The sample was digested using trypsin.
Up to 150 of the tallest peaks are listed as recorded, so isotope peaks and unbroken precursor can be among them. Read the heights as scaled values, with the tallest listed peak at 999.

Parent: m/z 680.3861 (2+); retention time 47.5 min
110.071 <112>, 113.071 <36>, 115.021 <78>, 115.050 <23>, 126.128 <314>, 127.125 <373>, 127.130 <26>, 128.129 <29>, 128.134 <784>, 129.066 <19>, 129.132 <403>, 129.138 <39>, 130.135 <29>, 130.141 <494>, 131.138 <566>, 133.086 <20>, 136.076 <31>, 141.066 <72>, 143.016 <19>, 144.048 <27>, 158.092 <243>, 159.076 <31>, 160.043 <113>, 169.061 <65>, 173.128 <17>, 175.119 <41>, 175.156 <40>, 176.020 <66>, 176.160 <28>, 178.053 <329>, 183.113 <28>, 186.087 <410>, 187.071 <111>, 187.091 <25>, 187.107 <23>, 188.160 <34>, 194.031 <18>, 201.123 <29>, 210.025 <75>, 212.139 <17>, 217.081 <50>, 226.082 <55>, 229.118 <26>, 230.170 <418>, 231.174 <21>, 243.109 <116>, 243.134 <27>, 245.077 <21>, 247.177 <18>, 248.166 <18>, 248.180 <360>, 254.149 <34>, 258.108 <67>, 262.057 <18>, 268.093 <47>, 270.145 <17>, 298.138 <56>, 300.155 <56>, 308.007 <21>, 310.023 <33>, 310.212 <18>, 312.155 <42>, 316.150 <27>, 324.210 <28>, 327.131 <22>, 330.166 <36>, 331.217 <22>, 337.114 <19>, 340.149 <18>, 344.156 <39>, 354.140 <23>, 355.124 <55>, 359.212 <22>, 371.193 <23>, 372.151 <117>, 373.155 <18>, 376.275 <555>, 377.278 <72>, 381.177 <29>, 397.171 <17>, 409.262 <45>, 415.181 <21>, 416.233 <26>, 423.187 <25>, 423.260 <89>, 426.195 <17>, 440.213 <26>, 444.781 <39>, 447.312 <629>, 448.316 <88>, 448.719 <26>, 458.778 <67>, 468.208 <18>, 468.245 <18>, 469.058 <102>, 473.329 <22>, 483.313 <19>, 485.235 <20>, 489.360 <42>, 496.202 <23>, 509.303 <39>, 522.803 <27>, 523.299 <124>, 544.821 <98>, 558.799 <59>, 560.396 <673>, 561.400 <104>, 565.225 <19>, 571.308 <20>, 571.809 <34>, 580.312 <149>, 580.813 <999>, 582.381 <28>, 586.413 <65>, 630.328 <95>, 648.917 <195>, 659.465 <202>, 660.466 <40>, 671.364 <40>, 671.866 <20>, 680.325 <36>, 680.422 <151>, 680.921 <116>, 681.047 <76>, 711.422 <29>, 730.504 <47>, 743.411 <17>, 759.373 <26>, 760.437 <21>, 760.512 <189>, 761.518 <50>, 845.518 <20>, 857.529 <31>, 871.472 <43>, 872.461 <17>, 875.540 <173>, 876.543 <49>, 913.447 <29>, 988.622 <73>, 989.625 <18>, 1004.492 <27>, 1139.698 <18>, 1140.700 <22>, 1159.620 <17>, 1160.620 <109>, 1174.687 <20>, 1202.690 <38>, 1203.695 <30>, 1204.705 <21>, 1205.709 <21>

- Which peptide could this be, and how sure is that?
  NAGELDTVLAK(tmt)
Probability correct: 99%

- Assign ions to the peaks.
  126.128  tag reporter
127.125  tag reporter
127.130  tag reporter
128.129  tag reporter
128.134  tag reporter
129.132  tag reporter
129.138  tag reporter
130.135  tag reporter
130.141  tag reporter
131.138  tag reporter
158.092  a2
169.061  b2-NH3
186.087  b2
187.091  b2 13C
226.082  b3-NH3
230.170  cleaved tag
231.174  cleaved tag 13C
243.109  b3
258.108  internal AGE
298.138  internal DTV-H2O
300.155  internal GEL
312.155  internal LDT-H2O
316.150  internal DTV
330.166  internal LDT
344.156  a4
354.140  b4-H2O
355.124  b4-NH3
371.193  internal AGEL
372.151  b4
373.155  b4 13C
376.275  y1
377.278  y1 13C
415.181  internal GELD
447.312  y2
448.316  y2 13C
468.208  b5-NH3
485.235  b5
560.396  y3
561.400  y3 13C
659.465  y4
660.466  y4 13C
760.512  y5
761.518  y5 13C
857.529  y6-H2O
875.540  y6
876.543  y6 13C
988.622  y7
989.625  y7 13C
1174.687  y9

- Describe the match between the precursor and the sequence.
  The mass error is -2.3 ppm, as the calculated m/z is 680.3877.

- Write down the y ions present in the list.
  y1, y2, y3, y4, y5, y6, y7 and y9.

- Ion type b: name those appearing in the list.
  b2, b3, b4 and b5.

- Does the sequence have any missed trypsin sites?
  Missed cleavages: none.